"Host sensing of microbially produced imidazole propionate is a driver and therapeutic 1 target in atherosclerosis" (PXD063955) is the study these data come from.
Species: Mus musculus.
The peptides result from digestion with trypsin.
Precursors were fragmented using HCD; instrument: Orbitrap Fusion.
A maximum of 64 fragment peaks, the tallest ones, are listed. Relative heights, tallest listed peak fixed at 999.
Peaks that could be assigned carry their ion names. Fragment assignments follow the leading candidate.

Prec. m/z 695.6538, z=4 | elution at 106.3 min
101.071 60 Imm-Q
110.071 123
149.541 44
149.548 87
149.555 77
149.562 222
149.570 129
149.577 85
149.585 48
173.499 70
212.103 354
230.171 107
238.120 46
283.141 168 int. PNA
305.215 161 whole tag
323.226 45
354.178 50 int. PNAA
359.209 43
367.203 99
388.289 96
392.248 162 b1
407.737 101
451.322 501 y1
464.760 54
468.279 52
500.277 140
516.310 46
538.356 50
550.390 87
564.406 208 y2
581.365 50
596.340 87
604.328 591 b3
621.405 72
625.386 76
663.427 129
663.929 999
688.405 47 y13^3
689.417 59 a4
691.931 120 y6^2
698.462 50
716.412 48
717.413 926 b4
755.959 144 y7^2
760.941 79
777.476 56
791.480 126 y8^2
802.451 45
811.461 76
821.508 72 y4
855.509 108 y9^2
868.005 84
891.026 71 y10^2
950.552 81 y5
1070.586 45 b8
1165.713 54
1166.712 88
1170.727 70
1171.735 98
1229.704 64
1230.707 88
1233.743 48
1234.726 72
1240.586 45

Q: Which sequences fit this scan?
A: [TMTpro]-SPDLPNAAQAQK[TMTpro]EEQLK[TMTpro], 90%

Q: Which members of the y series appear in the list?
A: y1, y2, y4, y5, y6, y7, y8, y9, y10 and y13.

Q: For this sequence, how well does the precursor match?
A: The calculated value is m/z 695.6497, and the resulting error is +5.9 ppm.